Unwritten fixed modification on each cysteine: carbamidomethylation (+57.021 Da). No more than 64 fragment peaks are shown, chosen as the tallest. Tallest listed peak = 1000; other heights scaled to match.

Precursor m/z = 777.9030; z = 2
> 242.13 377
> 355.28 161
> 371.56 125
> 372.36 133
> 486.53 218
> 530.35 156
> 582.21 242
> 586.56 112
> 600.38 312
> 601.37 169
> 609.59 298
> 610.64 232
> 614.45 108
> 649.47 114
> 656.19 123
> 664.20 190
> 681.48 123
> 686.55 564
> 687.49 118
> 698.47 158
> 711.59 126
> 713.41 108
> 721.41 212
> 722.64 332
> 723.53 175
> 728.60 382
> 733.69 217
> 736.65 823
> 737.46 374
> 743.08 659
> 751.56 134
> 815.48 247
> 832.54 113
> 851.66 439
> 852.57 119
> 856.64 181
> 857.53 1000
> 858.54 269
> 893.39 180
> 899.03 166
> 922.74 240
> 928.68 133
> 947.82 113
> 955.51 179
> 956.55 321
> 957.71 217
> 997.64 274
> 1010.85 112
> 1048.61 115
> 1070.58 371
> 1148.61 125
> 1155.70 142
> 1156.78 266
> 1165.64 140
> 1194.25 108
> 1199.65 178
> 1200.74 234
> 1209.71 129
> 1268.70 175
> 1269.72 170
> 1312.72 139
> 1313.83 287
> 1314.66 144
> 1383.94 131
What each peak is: y2 242.13 | y3 355.28 | y4 486.53 | y5 600.38 | y6 728.60 | y7 857.53 | y8 956.55 | y9 1070.58 | y10 1199.65 | y12^2+ 721.41 | b6 698.47 | b8 955.51 | b10 1200.74 | b11 1313.83 | b6-NH3 681.48 | y7 isotope 858.54 | y8 isotope 957.71 | b11 isotope 1314.66
Top hit: LLEENVEQNMIGR[+10.0083]
Conf.: almost certain
Modifications: a heavy SILAC label on R13 | Precursor mass error: +10.8 ppm | Backbone bonds with an ion: 10 of 12 | Source protein: Probable helicase senataxin (Setx, A2AKX3) | Organism: Mus musculus | Observed mass: 1553.791 Da

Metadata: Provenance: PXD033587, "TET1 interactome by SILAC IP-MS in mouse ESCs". The sample material stems from Mus musculus. Recorded for this sample: material: embryonic stem cells; silac mix: empty vector IP (light) vs Tet1 FLAG IP (heavy). The proteins had been digested by trypsin. Mass spectrometer: LTQ Orbitrap Velos. Fragmentation method: CID. Fragments were measured at unit resolution, so match them within 0.5 m/z.